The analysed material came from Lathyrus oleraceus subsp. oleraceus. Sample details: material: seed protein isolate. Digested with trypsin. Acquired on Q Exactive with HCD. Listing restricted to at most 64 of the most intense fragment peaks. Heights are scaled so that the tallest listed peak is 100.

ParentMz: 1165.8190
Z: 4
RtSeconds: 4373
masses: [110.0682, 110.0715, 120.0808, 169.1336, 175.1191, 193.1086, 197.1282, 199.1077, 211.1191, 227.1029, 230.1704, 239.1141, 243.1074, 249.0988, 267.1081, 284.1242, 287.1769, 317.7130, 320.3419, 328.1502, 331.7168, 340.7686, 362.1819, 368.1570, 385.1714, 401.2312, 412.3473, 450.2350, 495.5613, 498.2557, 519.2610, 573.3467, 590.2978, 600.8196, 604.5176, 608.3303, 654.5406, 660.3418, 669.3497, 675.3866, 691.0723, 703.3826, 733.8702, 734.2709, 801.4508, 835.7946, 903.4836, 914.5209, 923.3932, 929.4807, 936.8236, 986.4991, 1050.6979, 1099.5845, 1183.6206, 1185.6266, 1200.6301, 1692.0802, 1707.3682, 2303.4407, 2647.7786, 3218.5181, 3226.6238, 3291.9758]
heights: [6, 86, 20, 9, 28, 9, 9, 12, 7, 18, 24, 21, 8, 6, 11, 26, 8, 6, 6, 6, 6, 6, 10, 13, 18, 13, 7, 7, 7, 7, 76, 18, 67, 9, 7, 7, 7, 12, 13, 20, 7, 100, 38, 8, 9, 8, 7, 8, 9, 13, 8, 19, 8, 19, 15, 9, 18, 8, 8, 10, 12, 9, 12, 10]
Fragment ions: 110.0715 -> Imm-H, 120.0808 -> Imm-F, 169.1336 -> int(PV-28), 175.1191 -> y1, 197.1282 -> int(PV), 199.1077 -> int(PT), 211.1191 -> int(TH-28), 227.1029 -> int(PE), 230.1704 -> whole tag, 239.1141 -> int(TH), 243.1074 -> int(QN), 249.0988 -> int(HE-18), 267.1081 -> int(HE), 284.1242 -> int(PEG), 287.1769 -> y4^2, 328.1502 -> int(TPE), 368.1570 -> int(THE), 385.1714 -> int(PTAD), 401.2312 -> y6^2, 450.2350 -> y7-17^2, 498.2557 -> int(PEGLT), 519.2610 -> b3, 573.3467 -> y4, 590.2978 -> b4, 660.3418 -> b11-18^2, 669.3497 -> b11^2, 675.3866 -> a5, 703.3826 -> b5, 733.8702 -> b12^2, 801.4508 -> y6, 929.4807 -> b7, 986.4991 -> b8, 1099.5845 -> b9, 1200.6301 -> b10
Sequences that fit:
1. [TMT6plex]-SSDALPEGLTHELPTADEFQNPVTPEAPINDNDDLDELRR (0.90)
Elemental formula: C196[13C]4H312N53[15N]O74
Theoretical neutral mass: 4659.2415 Da
Precursor error: +1.1 ppm
Matched intensity: 76%
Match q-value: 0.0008
Measured neutral mass: 4659.247 Da